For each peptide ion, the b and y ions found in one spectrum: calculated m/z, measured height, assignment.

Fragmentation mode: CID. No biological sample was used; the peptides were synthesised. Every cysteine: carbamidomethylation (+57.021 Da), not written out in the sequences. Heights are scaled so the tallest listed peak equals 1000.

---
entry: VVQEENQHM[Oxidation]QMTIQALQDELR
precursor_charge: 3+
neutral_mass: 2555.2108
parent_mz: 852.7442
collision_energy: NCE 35
mz_values: [288.203,327.203,387.211,417.246,422.730,456.245,482.728,486.759,532.273,543.301,556.245,585.288,593.825,620.275,659.345,660.331,685.795,699.331,723.375,736.319,773.415,792.861,796.892,827.389,844.452,856.890,865.422,892.409,929.451,948.951,964.448,972.511,986.472,1012.980,1050.994,1070.494,1085.595,1111.484,1115.515,1135.015,1179.544,1186.643,1191.557,1239.542,1317.683,1370.583,1445.742,1471.630,1584.714,1592.777]
intensity_values: [100,40,30,80,30,50,20,80,370,80,50,80,50,210,70,690,380,50,80,400,790,190,30,200,880,50,100,1000,60,540,90,850,140,370,100,100,260,60,270,80,200,240,230,60,40,100,10,60,70,10]
ann: ["y2","b3","y6^2","y3","y7^2","b4","b8^2","y8^2","y4","y9^2","b9^2","b5","y10^2","b10^2","y11^2","y5","b11^2","b6","y12^2","b12^2","y6","b13^2","y13^2","b7","y7","b14^2","y14^2","b15^2","y15^2","b16^2","b8","y8","y16^2","b17^2","y17^2","b18^2","y9","b9","y18^2","b19^2","y19^2","y10","b20^2","b10","y11","b11","y12","b12","b13","y13"]

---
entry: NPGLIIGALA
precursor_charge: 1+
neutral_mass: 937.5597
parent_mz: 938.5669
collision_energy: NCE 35
mz_values: [382.208,444.282,495.293,557.366,608.377,665.398,727.471,736.435,824.524,849.519]
intensity_values: [40,10,100,20,150,60,30,520,90,1000]
ann: ["b4","y5","b5","y6","b6","b7","y8","b8","y9","b9"]

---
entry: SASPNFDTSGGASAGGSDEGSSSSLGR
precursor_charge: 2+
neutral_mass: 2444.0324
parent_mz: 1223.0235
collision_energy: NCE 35
mz_values: [432.257,519.289,604.273,606.321,693.353,719.299,750.374,820.347,879.417,907.379,964.401,994.444,1021.422,1051.947,1081.476,1092.459,1100.473,1138.497,1143.989,1179.491,1195.519,1250.528,1266.556,1307.550,1353.588,1364.571,1424.625,1451.603,1481.646,1538.668,1566.630,1625.700,1695.673,1726.747,1752.694,1839.726,1841.774,1988.843]
intensity_values: [20,20,50,50,60,50,190,20,200,40,20,100,10,10,80,110,1000,200,590,80,480,80,220,10,400,20,60,40,160,250,100,180,50,190,20,10,160,50]
ann: ["y4","y5","b6","y6","y7","b7","y8","b8","y9","b9","b10","y10","b11","y23^2","y11","b12","y24^2","y12","y25^2","b13","y13","b14","y14","b15","y15","b16","y16","b17","y17","y18","b18","y19","b19","y20","b20","b21","y21","y22"]

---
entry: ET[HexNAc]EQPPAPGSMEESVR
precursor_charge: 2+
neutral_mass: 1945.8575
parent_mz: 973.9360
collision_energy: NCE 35
mz_values: [361.219,490.262,619.305,628.801,691.278,692.830,750.345,757.351,837.377,894.399,956.421,991.451,1062.488,1159.541,1256.594,1384.653]
intensity_values: [20,20,50,1000,40,90,10,40,10,10,170,730,10,60,630,30]
ann: ["y3","y4","y5","y12^2","b4","y13^2","y6","y14^2","y7","y8","b7","y9","y10","y11","y12","y13"]

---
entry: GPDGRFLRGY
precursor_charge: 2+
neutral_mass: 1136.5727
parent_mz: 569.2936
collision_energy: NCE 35
mz_values: [182.081,239.103,270.108,315.653,395.204,434.743,450.246,478.757,483.231,492.257,508.288,540.783,655.356,743.383,956.506]
intensity_values: [20,20,10,20,20,1000,110,40,60,80,20,10,70,30,10]
ann: ["y1","y2","b3","b6^2","y3","y7^2","b8^2","b9^2","b5","y8^2","y4","y9^2","y5","b7","b9"]